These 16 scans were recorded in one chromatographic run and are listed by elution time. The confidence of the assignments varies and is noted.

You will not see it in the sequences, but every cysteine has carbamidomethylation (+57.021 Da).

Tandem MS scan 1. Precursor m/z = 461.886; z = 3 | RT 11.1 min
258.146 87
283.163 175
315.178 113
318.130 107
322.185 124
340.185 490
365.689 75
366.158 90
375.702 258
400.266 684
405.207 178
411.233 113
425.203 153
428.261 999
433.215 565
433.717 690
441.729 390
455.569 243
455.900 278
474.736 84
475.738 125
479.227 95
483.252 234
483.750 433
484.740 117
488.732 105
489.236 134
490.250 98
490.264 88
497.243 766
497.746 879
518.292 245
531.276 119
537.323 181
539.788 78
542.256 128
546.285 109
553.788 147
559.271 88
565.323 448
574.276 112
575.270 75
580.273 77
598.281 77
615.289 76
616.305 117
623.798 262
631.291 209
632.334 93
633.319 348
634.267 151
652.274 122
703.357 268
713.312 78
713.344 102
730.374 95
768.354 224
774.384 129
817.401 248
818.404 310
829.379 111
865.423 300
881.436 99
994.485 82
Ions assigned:
y2 +FR 322.19
y4 +HD 574.28
y5 +G 631.29
y6 +H 768.35
y7 +L 881.44
y9(2+) +MH 575.27
y10(2+) +P 623.80
b3 +HPM 366.16
b5 +HL 616.31
y10-NH3(2+) 615.29
Possible identities: {"HPMHLHGHDFR": 0.90}
Cleavages seen: 8 of 10
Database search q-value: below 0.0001
Residues the ladder does not order: H8-D9, F10-R11
Apparently also in the isolation window: RASLHNADQIEK [z=3] - b3 315.18, b4 428.26, b5 565.32, y6 703.36, y7 817.40, b8 865.42

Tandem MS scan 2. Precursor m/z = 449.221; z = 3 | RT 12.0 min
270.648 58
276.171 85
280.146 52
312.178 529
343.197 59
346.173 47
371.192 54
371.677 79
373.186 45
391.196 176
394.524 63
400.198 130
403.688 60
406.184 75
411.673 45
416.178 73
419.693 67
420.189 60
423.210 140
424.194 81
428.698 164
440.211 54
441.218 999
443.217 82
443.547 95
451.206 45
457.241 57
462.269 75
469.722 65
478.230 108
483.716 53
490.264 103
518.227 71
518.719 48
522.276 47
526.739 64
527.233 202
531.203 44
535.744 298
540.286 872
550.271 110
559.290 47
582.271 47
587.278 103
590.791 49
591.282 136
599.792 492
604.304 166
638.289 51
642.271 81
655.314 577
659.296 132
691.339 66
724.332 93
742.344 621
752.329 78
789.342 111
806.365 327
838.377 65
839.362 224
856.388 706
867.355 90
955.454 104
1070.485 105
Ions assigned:
y6 691.34
y6(2+) 346.17
y7 +D 806.37
y7(2+) 403.69
y10(2+) +YKT 599.79
y10(3+) 400.20
b4 540.29
b4(2+) 270.65
b5 +D 655.31
y7-NH3 789.34
y10-H2O(2+) 590.79
y10-NH3(2+) 591.28
b4-H2O 522.28
b5-NH3 638.29
precursor-H2O(3+) 443.22
precursor-NH3(3+) 443.55
Possible identities: {"FYKTDCSIPSK": 0.50}

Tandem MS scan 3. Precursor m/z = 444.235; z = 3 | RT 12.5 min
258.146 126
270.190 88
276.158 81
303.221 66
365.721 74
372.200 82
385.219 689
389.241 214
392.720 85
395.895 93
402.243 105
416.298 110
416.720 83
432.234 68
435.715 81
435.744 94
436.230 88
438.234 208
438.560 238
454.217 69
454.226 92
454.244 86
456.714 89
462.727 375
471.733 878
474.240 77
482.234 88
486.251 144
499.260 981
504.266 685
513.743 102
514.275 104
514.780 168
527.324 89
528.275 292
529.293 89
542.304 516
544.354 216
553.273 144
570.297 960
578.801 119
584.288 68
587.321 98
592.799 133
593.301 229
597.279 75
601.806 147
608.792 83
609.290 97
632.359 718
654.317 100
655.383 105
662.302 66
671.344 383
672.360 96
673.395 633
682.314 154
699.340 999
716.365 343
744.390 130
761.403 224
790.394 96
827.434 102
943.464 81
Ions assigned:
y2 +EK 276.16
y3 +L 389.24
y4 +D 504.27
y5 +K 632.36
y6 +E 761.40
y7(2+) +A 416.72
b2 +RL 270.19
b3 +D 385.22
b4 +N 499.26
b5 +A 570.30
b6 +E 699.34
b7 +K 827.43
b8(2+) +D 471.73
b9(2+) +L 528.28
b10(2+) +E 592.80
y2-H2O 258.15
y4-H2O 486.25
y6-H2O(2+) 372.20
y10-H2O(2+) 578.80
b4-NH3 482.23
b5-NH3 553.27
b6-NH3 682.31
b8-H2O(2+) 462.73
b10-NH3(2+) 584.29
a5 542.30
a6 671.34
precursor-H2O(3+) 438.23
precursor-NH3(3+) 438.56
Possible identities: {"RLDNAEKDLEK": 0.99}
Cleavages seen: 9 of 10
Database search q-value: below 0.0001
Residues the ladder does not order: R1-L2

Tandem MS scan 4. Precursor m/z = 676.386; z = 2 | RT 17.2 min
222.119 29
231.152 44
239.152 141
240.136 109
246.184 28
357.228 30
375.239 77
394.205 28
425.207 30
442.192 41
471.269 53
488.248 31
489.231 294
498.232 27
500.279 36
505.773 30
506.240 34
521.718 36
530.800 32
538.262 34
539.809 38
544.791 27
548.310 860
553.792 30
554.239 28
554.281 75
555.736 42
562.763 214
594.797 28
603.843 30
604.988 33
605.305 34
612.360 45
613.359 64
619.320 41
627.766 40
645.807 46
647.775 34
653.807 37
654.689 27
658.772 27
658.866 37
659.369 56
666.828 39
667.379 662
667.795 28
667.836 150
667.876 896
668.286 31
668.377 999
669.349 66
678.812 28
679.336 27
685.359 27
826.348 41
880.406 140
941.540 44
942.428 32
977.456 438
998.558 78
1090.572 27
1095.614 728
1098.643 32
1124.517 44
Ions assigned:
y2 +VK 246.18
y9 941.54
y9(2+) 471.27
y10 +G 998.56
y11 +P 1095.61
y11(2+) 548.31
y12(2+) +K 612.36
b11(2+) 553.79
y12-NH3(2+) 603.84
b2-H2O 239.15
b2-NH3 240.14
b4-NH3 394.21
b6-NH3 605.31
b10-H2O(2+) 488.25
b11-H2O(2+) 544.79
precursor-H2O(2+) 667.38
precursor-NH3(2+) 667.88
precursor-NH3(2+) M+1 668.38
Possible identities: {"QKPGPNNSLGLVK": 0.90}
Cleavages seen: 5 of 12
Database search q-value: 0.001
Residues the ladder does not order: P5-L11, V12-K13
Apparently also in the isolation window: KVFPPTEENYK [z=2] - b3 375.24, y7 880.41, y8 977.46, y9 1124.52

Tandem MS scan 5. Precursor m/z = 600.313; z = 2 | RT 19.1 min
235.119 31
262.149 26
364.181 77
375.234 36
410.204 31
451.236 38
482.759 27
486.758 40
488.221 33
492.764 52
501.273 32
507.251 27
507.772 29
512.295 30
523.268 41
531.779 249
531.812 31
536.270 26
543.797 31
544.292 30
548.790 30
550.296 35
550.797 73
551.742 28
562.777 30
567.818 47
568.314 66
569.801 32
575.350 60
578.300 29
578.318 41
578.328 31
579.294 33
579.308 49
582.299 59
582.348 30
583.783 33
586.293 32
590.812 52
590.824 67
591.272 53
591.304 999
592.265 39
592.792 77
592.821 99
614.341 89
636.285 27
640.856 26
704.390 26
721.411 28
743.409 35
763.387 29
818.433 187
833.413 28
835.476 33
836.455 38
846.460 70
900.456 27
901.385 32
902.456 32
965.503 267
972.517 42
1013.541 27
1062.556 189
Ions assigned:
y2 +SR 262.15
y3 +L 375.23
y5 +TV 575.35
y6 +E 704.39
y7 +N 818.43
y8 +F 965.50
y9 +P 1062.56
y9(2+) 531.78
b2 +HP 235.12
y9-NH3(2+) 523.27
b3-H2O 364.18
precursor-H2O(2+) 591.30
Possible identities: {"HPFNETVLSR": 0.99}
Cleavages seen: 7 of 9
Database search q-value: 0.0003
Residues the ladder does not order: T6-V7, S9-R10

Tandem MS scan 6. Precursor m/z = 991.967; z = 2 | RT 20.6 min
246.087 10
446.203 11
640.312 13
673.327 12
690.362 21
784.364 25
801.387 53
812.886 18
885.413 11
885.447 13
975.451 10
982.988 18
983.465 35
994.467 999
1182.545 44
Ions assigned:
y5 640.31
y8 +GST 885.41
y11 +PAE 1182.55
y15(2+) 812.89
b2 +MN 246.09
b4 +LS 446.20
b6 +NL 673.33
b7 +Q 801.39
b7-NH3 784.36
precursor-NH3(2+) 983.47
Possible identities: {"MNLSNLQPAEGSTHNQNK": 0.90}
Cleavages seen: 7 of 17
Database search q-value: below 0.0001
Residues the ladder does not order: M1-N2, N5-L6, P8-E10, G11-T13, H14-K18

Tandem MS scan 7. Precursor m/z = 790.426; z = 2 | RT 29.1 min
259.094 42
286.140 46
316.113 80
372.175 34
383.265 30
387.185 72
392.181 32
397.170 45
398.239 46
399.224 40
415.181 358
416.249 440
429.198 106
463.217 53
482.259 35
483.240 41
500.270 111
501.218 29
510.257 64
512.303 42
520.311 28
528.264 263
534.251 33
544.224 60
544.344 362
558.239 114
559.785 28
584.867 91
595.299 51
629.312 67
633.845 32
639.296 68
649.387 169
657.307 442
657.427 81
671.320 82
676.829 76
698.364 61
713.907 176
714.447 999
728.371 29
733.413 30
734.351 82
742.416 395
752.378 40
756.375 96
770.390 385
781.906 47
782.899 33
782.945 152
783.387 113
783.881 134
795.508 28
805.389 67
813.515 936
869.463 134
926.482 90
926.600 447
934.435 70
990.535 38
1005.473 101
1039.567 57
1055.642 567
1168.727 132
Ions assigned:
y4 520.31
y8 990.54
y10(2+) +YL 633.85
y11(2+) +E 698.36
precursor-NH3(2+) 781.91
Possible identities: {"AIEYLNEARPYIK": 0.90}
Cleavages seen: 4 of 12
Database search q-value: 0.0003
Residues the ladder does not order: A1-I2, Y4-L5, N6-R9, P10-K13

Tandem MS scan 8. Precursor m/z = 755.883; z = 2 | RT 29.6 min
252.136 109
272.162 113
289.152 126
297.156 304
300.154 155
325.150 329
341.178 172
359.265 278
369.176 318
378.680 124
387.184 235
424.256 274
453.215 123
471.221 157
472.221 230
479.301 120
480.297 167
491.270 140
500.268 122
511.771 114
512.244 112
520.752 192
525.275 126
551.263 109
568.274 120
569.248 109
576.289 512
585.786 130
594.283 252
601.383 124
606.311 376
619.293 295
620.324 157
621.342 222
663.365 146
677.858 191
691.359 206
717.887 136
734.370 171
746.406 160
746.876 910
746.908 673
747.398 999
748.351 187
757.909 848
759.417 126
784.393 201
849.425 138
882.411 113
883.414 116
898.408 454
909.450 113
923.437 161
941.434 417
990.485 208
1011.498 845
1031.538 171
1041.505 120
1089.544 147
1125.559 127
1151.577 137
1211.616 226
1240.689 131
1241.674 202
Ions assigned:
y5 620.32
y7 +DY 898.41
y8 +L 1011.50
y10 +SI 1211.62
y10(2+) 606.31
y12(2+) +GL 691.36
b3 +EGL 300.15
b4 +S 387.18
b5 +I 500.27
b4-H2O 369.18
a3 272.16
precursor-H2O(2+) 746.88
Possible identities: {"EGLSILDYDKTEK": 0.99}
Cleavages seen: 6 of 12
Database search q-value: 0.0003
Residues the ladder does not order: G2-L3, D7-Y8, D9-K13

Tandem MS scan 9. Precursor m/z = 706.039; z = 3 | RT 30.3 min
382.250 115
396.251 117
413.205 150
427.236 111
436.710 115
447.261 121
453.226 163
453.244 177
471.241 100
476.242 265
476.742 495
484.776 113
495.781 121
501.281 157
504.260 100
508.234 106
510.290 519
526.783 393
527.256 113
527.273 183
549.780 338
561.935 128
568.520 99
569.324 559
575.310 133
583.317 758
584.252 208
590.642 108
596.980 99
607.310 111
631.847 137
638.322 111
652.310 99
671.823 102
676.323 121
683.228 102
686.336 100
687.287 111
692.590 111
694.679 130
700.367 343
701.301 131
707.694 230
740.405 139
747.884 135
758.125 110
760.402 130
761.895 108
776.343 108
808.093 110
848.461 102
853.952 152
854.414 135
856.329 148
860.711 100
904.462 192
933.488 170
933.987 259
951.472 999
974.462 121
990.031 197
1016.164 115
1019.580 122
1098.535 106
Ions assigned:
y8 854.41
y9 +P 951.47
y9(2+) 476.24
y10 +F 1098.54
y10(2+) 549.78
y18(2+) 933.49
y19(2+) +L 990.03
b6 638.32
b8 +PL 848.46
b9(2+) +G 453.24
b11(2+) +IF 583.32
b12(2+) +P 631.85
b15(2+) +AGE 760.40
b10-NH3(2+) 501.28
precursor-NH3(3+) 700.37
y18(2+) M+1 933.99
Possible identities: {"HLSDGKPLGIFPAGEVSTYK": 0.90}
Cleavages seen: 9 of 19
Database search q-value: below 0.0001
Residues the ladder does not order: S3-K6, P7-L8, A13-E15, V16-K20

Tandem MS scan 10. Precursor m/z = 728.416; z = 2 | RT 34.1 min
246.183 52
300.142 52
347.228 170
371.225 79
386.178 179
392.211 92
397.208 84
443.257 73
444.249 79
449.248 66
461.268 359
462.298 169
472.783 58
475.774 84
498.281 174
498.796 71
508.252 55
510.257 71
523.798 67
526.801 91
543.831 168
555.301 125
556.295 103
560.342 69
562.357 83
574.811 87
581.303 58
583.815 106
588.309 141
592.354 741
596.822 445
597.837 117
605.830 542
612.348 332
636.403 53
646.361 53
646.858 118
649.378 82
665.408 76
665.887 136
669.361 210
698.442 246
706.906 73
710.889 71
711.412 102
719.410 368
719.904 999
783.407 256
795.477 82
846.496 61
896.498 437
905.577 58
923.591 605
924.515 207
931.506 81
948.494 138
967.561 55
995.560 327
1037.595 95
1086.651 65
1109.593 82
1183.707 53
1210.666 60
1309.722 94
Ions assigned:
y2 +VK 246.18
y3 +T 347.23
y4 +N 461.27
y5 +V 560.34
b3 +RND 386.18
b5 +LI 612.35
b6 +G 669.36
b7 +N 783.41
b7(2+) 392.21
b8 +L 896.50
b9 +V 995.56
b9(2+) 498.28
b10 +N 1109.59
b10(2+) 555.30
b11 +T 1210.67
b11(2+) 605.83
b12 +V 1309.72
y4-H2O 443.26
y4-NH3 444.25
b11-H2O(2+) 596.82
b12-H2O(2+) 646.36
b12-NH3(2+) 646.86
a9 967.56
precursor-H2O(2+) 719.41
precursor-NH3(2+) 719.90
Possible identities: {"RNDLIGNLVNTVK": 0.99}
Cleavages seen: 9 of 12
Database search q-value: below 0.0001
Residues the ladder does not order: R1-D3

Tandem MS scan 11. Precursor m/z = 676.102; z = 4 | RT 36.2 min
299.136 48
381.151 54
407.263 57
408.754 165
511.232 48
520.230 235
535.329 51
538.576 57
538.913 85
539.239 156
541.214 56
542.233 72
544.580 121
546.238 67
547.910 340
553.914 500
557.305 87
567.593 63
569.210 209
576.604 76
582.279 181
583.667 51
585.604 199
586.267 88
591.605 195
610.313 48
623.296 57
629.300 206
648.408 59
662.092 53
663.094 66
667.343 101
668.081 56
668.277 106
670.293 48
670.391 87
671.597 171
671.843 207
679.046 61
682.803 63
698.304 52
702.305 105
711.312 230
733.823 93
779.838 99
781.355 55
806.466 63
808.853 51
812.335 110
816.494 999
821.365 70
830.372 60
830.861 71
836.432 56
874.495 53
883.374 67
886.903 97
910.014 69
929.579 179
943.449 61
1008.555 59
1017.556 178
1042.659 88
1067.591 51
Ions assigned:
y3 +FIK 407.26
y4 +Q 535.33
y5 +L 648.41
y7 +PA 816.49
y7(2+) 408.75
y8 +L 929.58
y9 +I 1042.66
y15(2+) 874.50
y16(2+) +A 910.01
y19(2+) +SGA 1017.56
y24(3+) 836.43
b4 381.15
b6 +GM 569.21
b7 +V 668.28
b9 +SG 812.34
b10 +A 883.37
b12(2+) +AH 546.24
b15(2+) +TTQ 711.31
b16(2+) +H 779.84
b16(3+) 520.23
b17(2+) +T 830.37
b17(3+) 553.91
b18(2+) +I 886.90
b18(3+) 591.61
b19(2+) +L 943.45
b19(3+) 629.30
y19-H2O(2+) 1008.56
b15-H2O(2+) 702.31
b17-H2O(2+) 821.37
a6 541.21
precursor-H2O(4+) 671.60
precursor-NH3(4+) 671.84
internal-PALQF 557.31
internal-PALQFI 670.39
Possible identities: {"GHADGMVSGAAHTTQHTILPALQFIK": 0.99}
Cleavages seen: 16 of 25
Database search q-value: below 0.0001
Residues the ladder does not order: G1-H2, A3-D4, G5-M6, S8-G9, T13-Q15, P20-A21, F24-K26

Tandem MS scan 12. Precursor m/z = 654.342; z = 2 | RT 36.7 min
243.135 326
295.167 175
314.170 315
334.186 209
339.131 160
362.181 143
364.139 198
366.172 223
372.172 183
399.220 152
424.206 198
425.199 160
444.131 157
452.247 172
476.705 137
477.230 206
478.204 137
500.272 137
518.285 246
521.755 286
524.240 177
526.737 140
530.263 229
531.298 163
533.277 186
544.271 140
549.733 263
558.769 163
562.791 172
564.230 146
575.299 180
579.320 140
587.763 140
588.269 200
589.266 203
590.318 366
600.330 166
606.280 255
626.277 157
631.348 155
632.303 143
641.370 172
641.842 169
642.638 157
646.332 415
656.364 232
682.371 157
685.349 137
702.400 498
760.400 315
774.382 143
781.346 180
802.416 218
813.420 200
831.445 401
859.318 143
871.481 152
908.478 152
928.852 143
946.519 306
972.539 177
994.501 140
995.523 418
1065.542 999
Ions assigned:
y4 518.29
y5(2+) +A 295.17
y6 +L 702.40
y7 +E 831.45
y8 +Y 994.50
y9 +A 1065.54
y9(2+) 533.28
b2 +IE 243.14
b3 +A 314.17
b4 +Y 477.23
b5 +E 606.28
y4-H2O 500.27
y7-H2O 813.42
b5-H2O 588.27
Possible identities: {"IEAYELAEELK": 0.90}
Cleavages seen: 6 of 10
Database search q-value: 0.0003
Protein: Ketol-acid reductoisomerase (NADP(+)) (ilvC, A0A444VYI4)
Residues the ladder does not order: I1-E2, E8-K11

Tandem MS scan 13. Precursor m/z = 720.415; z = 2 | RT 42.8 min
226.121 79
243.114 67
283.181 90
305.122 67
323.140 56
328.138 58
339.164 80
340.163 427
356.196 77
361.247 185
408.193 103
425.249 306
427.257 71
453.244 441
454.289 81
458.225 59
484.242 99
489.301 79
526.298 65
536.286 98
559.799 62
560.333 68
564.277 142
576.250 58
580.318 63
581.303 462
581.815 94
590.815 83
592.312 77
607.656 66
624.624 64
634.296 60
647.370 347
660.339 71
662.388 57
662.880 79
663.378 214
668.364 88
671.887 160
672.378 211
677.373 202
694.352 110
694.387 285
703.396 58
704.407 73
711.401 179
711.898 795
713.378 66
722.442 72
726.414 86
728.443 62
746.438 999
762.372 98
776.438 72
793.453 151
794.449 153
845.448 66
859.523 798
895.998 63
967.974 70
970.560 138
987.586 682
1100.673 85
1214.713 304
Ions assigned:
y9 987.59
y10 +I 1100.67
y11 +N 1214.71
b3 +GAP 226.12
b4 +N 340.16
b5 +I 453.24
y9-NH3 970.56
b4-NH3 323.14
a5 425.25
precursor-H2O(2+) 711.40
precursor-NH3(2+) 711.90
Possible identities: {"GAPNIALADFILPK": 0.60}

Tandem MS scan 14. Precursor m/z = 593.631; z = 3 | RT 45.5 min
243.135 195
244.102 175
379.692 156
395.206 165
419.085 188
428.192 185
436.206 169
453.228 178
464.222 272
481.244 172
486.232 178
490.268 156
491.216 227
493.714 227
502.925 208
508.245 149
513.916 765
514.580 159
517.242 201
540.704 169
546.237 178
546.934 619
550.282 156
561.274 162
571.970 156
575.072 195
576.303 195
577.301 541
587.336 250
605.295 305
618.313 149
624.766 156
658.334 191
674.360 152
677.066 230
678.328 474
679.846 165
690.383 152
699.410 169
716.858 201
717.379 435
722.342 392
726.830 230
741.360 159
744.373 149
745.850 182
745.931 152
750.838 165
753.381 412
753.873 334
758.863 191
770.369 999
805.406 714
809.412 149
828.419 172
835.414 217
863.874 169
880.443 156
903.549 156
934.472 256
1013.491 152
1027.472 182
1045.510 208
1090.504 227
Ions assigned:
y4 464.22
y5 +I 577.30
y6 +I 690.38
y7 +D 805.41
b4 491.22
b6 +LI 717.38
b7-H2O 828.42
Possible identities: {"EVFDLIEQDIIEGMK": 0.90}
Cleavages seen: 6 of 14
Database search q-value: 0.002
Residues the ladder does not order: E1-D4, E7-Q8, E12-K15

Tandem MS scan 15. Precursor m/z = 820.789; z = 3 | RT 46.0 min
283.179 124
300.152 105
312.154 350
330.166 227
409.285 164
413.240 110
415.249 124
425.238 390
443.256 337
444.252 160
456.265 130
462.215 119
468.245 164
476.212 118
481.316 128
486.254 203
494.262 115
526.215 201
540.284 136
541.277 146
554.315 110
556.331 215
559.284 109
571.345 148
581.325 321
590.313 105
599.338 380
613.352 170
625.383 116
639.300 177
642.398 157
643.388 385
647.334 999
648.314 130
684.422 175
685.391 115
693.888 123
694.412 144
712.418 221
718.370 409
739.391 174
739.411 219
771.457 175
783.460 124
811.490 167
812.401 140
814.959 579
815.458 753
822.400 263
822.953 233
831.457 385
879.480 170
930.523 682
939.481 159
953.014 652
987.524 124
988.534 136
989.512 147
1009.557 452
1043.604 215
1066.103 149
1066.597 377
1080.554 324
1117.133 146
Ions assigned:
y5 643.39
y7 +AG 771.46
y9 +SE 987.52
y9(2+) 494.26
y15(2+) 814.96
y16(2+) +E 879.48
y17(2+) +F 953.01
y18(2+) +I 1009.56
y19(2+) +L 1066.10
b3 +DLT 330.17
b4 +L 443.26
b5 +I 556.33
b3-H2O 312.15
b4-H2O 425.24
b6-H2O 685.39
internal-PGKFLV 642.40
y15(2+) M+1 815.46
y9 M+1 988.53
Possible identities: {"DLTLIFEPGKFLVSEAGHFLVK": 0.90}
Cleavages seen: 8 of 21
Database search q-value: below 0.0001
Protein: Diaminopimelate decarboxylase (lysA, A0ABY0LP54)
Residues the ladder does not order: D1-T3, P8-V13, S14-E15, A16-G17, H18-K22

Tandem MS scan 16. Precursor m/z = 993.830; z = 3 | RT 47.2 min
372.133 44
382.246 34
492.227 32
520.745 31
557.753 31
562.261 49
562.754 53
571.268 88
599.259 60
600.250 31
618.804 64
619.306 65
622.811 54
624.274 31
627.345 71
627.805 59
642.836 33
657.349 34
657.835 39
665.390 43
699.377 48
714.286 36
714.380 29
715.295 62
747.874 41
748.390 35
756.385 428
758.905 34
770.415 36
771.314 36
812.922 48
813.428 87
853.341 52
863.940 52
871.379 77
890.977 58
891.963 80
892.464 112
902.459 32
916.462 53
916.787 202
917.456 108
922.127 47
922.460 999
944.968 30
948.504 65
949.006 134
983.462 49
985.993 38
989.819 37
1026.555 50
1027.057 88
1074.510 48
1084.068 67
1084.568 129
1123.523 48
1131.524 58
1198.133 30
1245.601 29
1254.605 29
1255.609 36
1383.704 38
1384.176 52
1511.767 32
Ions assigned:
y5 627.35
y9 1074.51
y10 +G 1131.52
y11(2+) +I 622.81
y14 +PGI 1511.77
y14(2+) 756.39
y15(2+) +L 812.92
y17(2+) +GT 891.96
y18(2+) +L 948.50
y20(2+) +GV 1026.56
y26(3+) 922.46
b24(2+) 1245.60
y10-NH3(2+) 557.75
y14-NH3(2+) 747.87
internal-PNC 372.13
internal-PNCDLN 714.29
y15(2+) M+1 813.43
y17(2+) M+1 892.46
y18(2+) M+1 949.01
y20(2+) M+1 1027.06
Possible identities: {"DVPNCDLNGVLGTLPGIIGNMMAHETLK": 0.60, "DVPNCNLNGVLGTLPGIIGNMMAHETLK with an M+1 precursor": 0.30}
More than one peptide fits the precursor and some of the fragments.

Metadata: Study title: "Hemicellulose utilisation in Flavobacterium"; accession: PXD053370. The sample was sourced from Flavobacterium sp. F52. Cultures harvested at mid-late growth, lysed by boiling in LDS buffer, single SDS-PAGE gel band excised, reduced/alkylated, trypsin digested; nanoLC-ESI-MS/MS on Orbitrap Fusion, 60 min gradient, 25 cm column; MaxQuant LFQ. Experimental condition: strain: DSM2064 (UW101); material: whole cells; medium: minimal A medium with xyloglucan. Proteins were cut into peptides with trypsin. Acquisition was done on Orbitrap Fusion.